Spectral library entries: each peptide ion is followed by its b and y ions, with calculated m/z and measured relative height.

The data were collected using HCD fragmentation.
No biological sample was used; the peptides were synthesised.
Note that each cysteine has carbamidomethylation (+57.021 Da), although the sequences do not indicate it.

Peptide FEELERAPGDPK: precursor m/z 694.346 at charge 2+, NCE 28
147.1128	6	y1
244.1656	98	y2
277.1183	3	b2
406.1609	2	b3
491.7694	1	y9²⁺
513.2667	2	y5
556.2908	2	y10²⁺
584.3038	1	y6
620.8120	1	y11²⁺
648.2875	1	b5
740.4050	2	y7
804.3887	2	b6
869.4476	2	y8
875.4258	3	b7
982.5316	1	y9
1029.5000	1	b9
1111.5742	2	y10
1144.5270	100	b10

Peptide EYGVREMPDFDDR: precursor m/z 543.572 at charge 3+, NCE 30
175.1190	24	y1
276.6243	2	y4²⁺
290.1459	57	y2
382.6641	52	y6²⁺
405.1729	14	y3
552.2413	60	y4
590.7562	8	y9²⁺
640.2904	3	y10²⁺
667.2682	46	y5
668.8011	88	y11²⁺
734.3468	3	b6
750.3328	13	y12²⁺
764.3210	100	y6
865.3873	4	b7

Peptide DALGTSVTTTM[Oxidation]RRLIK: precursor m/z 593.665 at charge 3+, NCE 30
147.1128	4	y1
187.0713	20	b2
260.1969	1	y2
300.1554	5	b3
357.1768	2	b4
458.2245	1	b5
517.8106	1	y8²⁺
568.3344	4	y9²⁺
617.8687	4	y10²⁺
661.3846	14	y11²⁺
711.9085	16	y12²⁺
740.4193	100	y13²⁺
796.9612	32	y14²⁺
832.4798	1	y15²⁺

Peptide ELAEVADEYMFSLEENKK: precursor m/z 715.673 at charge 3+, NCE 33
147.1128	15	y1
243.1339	45	b2
275.2078	10	y2
314.1711	14	b3
389.2507	23	y3
424.2296	2	y7²⁺
443.2137	10	b4
497.7638	8	y8²⁺
518.2933	26	y4
542.2820	2	b5
563.2841	7	y9²⁺
644.8157	18	y10²⁺
647.3359	33	y5
709.3370	15	y11²⁺
728.3461	2	b7
760.4199	28	y6
766.8505	21	y12²⁺
802.3691	46	y13²⁺
847.4520	89	y7
851.9033	28	y14²⁺
857.3887	2	b8
951.9431	13	y16²⁺
994.5204	100	y8
1020.4520	2	b9
1125.5609	65	y9
1288.6241	31	y10
1417.6667	9	y11
1532.6937	9	y12
1603.7308	6	y13

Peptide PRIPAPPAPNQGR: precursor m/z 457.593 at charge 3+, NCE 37
175.1190	17	y1
232.1404	4	y2
232.6526	2	b4²⁺
254.1611	10	b2
268.1712	5	b5²⁺
286.1510	13	y5²⁺
316.6976	17	b6²⁺
321.6695	1	y6²⁺
360.1990	6	y3
365.2239	4	b7²⁺
367.2452	11	b3
370.1959	5	y7²⁺
418.7223	7	y8²⁺
464.2980	5	b4
474.2419	16	y4
535.3351	100	b5
571.2947	68	y5
632.3879	5	b6
642.3318	17	y6
739.3846	49	y7
800.4777	3	b8
836.4373	2	y8

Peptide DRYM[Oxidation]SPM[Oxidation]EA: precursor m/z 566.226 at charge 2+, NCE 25
219.0975	21	y2
272.1353	8	b2
335.1367	3	b5²⁺
366.1329	7	y3
383.6631	22	b6²⁺
435.1987	4	b3
457.1808	72	b7²⁺
463.1857	42	y4
521.7021	66	b8²⁺
550.2177	20	y5
582.2341	46	b4
669.2661	87	b5
766.3188	4	b6
860.3165	2	y7
913.3542	100	b7
1042.3969	7	b8

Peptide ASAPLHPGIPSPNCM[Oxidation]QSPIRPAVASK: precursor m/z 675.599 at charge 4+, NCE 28
147.1128	6	y1
159.0764	18	b2
234.1448	7	y2
305.1819	4	y3
422.7374	4	b9²⁺
471.2638	4	b10²⁺
487.5831	5	y13³⁺
513.3087	5	y10²⁺
514.7798	8	b11²⁺
557.9484	100	y15³⁺
577.3093	17	b6
619.3099	63	y17³⁺
650.8557	9	y12²⁺
676.0118	76	y19³⁺
708.3627	10	y20³⁺
730.8710	15	y13²⁺
731.3835	18	b8
754.0490	11	y21³⁺
787.8925	16	y14²⁺
824.0946	41	y23³⁺
836.4189	59	y15²⁺
844.4676	42	b9
847.7737	25	y24³⁺
876.7844	14	y25³⁺
879.9349	15	y16²⁺
928.4613	32	y17²⁺
1013.5140	5	y19²⁺
1028.5524	20	b11
1062.0404	17	y20²⁺